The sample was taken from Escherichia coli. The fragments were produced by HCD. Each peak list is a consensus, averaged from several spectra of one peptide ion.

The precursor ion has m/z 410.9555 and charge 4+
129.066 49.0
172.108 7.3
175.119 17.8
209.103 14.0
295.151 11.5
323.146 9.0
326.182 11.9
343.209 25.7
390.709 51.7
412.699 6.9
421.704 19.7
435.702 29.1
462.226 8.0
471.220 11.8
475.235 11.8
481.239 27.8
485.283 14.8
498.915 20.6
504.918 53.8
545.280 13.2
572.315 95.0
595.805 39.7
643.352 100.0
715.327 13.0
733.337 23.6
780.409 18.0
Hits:
- GAAGGHTATHHASAAPAR [0.99]
Mods: none | Backbone bonds with an ion: 10 of 17 | Order not fixed by the main ion series: G1-A2, G4-H6, A8-H10, P16-A17
Labelled peaks: b2 (129.066), y3 2+ (172.108), y1 (175.119), int(HA) (209.103), int(AGGH) (323.146), y3-NH3 (326.182), y3 (343.209), y8 2+ (390.709), y15 3+ (481.239), y5 (485.283), y16 3+ (504.918), y11 2+ (545.280), y6 (572.315), y12 2+ (595.805), y7 (643.352), y8 (780.409)